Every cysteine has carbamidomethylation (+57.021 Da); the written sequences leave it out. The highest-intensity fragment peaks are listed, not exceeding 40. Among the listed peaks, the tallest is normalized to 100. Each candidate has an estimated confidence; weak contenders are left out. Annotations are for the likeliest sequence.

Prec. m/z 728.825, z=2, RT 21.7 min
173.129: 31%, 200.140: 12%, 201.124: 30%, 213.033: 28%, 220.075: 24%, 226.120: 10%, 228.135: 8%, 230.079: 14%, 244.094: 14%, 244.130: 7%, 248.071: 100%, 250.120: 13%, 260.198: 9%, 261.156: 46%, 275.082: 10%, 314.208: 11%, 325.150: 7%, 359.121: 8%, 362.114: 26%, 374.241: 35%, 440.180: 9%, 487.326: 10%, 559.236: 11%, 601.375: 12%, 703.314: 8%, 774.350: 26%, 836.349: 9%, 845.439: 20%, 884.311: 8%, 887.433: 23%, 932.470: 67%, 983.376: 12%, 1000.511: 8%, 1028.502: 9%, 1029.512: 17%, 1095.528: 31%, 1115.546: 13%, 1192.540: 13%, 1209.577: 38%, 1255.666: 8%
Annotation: y(2) = 261.156, y(3) = 374.241, y(4) = 487.326, y(7) = 845.439, y(8) = 932.470, y(9) = 1095.528, y(10) = 1209.577, b(2) = 248.071, b(3) = 362.114, y(2)-NH3 = 244.130, a(2) = 220.075, internal-NI-CO = 200.140, internal-NI = 228.135, internal-EN = 244.094, internal-CN = 275.082, internal-DEN = 359.121
Candidates:
  SCNYSDENILNK	confident, 99%
Molecular formula: C59H93N17O24S | Calculated mass: 1455.6300 Da | Order taken from the database: S1-C2, D6-N8, N11-K12

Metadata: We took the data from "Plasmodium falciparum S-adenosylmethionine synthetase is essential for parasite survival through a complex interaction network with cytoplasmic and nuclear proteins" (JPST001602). Recorded for this sample: organism: Plasmodium falciparum; strain: NF54; extract: streptavidin pull-down of biotinylated proteins; method: nanoLC-MS/MS Orbitrap Exploris 480 DDA positive mode. Digestion: trypsin. For these spectra the fragmentation method was HCD.